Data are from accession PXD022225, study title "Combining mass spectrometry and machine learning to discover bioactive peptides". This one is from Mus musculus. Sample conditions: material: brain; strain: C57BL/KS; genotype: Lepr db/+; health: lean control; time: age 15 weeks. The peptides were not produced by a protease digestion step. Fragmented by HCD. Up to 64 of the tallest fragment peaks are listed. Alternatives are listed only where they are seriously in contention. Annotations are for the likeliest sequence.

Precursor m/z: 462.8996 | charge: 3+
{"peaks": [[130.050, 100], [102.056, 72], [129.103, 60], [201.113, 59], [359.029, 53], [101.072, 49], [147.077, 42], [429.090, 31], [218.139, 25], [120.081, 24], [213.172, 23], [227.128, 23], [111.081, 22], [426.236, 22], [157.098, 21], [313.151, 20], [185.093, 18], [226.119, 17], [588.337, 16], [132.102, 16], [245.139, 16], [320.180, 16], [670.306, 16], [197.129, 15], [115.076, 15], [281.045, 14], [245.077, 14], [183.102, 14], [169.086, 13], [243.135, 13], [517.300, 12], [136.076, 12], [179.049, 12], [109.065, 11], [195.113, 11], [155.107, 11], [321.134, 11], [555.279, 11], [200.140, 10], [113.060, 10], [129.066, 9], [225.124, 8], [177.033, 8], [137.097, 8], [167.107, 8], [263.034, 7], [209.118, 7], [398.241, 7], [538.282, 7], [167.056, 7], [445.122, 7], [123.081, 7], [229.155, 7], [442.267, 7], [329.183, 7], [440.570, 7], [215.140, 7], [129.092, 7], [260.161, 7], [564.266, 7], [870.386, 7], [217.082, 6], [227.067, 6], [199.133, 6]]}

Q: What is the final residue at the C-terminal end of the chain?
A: It is glutamine (Q).

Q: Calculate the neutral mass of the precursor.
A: Mass (neutral) 1385.677 Da, computed as (m/z − 1.00728) × 3.

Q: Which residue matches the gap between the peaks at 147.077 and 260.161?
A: Delta = 113.084; match: leucine or isoleucine (L/I) (residue mass 113.084).

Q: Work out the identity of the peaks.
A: y1+ +Q (147.077), y2+ +L (260.161), y4+ +KE (517.300), y5+ +A (588.337), b2+ +SP (185.093), b3+ +Q (313.151), b4+ +L (426.236), b5+ +E (555.279), b6+ +D (670.306), b8+ +EA (870.386), b10++ +KE (564.266), y1-H2O+ (129.066), y1-NH3+ (130.050), y2-NH3+ (243.135), a2+ (157.098), a4+ (398.241), internal EAK (329.183), internal AKEL (442.267), Q immonium (101.072), E immonium (102.056)

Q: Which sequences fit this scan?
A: {"SPQLEDEAKELQ": "confident, 99%"}

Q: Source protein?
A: Proenkephalin-A (Penk, P22005), residues 197 to 208.